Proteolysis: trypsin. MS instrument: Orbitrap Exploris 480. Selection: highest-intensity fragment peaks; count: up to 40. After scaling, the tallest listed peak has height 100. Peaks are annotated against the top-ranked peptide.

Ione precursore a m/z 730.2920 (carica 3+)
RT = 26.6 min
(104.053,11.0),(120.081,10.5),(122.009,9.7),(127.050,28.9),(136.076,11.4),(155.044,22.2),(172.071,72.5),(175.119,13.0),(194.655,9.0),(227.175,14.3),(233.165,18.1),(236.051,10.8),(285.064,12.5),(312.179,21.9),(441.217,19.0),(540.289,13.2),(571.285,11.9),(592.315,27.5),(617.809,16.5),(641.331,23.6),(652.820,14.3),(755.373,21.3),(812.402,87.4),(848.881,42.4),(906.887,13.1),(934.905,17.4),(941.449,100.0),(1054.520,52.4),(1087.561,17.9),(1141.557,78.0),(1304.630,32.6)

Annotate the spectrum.
y1 175.119 | y2 312.179 | y3 441.217 | y4 540.289 | y5 641.331 | y6 755.373 | y7 812.402 | y8 941.449 | y9 1054.520 | y10 1141.557 | y10^2 571.285 | y11 1304.630 | y11^2 652.820 | y15^2 848.881 | y17^2 934.905 | b2 172.071 | b2-NH3 155.044 | Imm-M 104.053 | Imm-Y 136.076

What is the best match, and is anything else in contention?
GNC[Methylthio]GDSSSMYSLEGNTVEHR
Certainty: 99%

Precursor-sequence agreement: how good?
The calculated m/z comes out at 730.2946, for an error of -3.6 ppm.